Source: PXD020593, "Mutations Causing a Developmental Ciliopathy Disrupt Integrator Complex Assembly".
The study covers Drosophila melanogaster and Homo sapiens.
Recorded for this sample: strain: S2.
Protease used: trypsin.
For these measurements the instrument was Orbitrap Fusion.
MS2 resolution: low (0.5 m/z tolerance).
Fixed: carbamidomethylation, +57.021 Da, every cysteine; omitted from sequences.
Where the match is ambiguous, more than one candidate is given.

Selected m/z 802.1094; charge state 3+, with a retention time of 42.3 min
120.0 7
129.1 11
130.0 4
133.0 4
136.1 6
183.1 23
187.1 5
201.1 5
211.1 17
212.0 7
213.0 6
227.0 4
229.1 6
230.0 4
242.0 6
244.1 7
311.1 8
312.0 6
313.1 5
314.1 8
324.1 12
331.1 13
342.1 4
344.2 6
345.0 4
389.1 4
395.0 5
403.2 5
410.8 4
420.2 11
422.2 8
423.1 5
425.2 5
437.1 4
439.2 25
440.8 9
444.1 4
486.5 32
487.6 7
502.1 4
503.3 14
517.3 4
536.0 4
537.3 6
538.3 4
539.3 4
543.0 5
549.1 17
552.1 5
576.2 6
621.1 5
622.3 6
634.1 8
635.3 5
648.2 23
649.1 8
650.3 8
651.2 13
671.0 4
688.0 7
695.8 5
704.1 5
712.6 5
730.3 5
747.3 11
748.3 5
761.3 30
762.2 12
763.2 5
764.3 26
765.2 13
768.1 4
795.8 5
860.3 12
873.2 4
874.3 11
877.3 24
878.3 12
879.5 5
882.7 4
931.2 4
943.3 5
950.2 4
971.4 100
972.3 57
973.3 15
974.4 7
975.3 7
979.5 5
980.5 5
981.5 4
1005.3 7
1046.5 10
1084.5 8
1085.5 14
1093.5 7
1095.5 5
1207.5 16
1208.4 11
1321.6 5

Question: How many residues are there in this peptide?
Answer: 21 amino acid residues.

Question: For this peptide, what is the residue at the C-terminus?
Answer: Lysine, K.

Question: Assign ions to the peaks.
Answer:
- y1-H2O, 129.1
- y2-H2O, 242.0
- y3, 420.2
- b4, 422.2
- b8^2, 439.2
- y8^2, 486.5
- b9^2, 503.3
- y4, 549.1
- b6-NH3, 634.1
- y5, 648.2
- y5 M+1, 649.1
- b6, 651.2
- b7-NH3, 747.3
- b7-NH3 M+1, 748.3
- y6, 761.3
- y6 M+1, 762.2
- b7 or y13^2, 764.3
- b8-NH3, 860.3
- y7, 874.3
- b8 or y15^2, 877.3
- y8, 971.4
- y8 M+1, 972.3
- y9, 1084.5
- b11, 1207.5
- b11 M+1, 1208.4

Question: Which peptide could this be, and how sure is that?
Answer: NPPINDLIQSDILPILVECLK - 0.99

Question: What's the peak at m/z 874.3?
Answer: It is y7 at m/z 874.3: the last 7 residues (ILVECLK), charge 1+.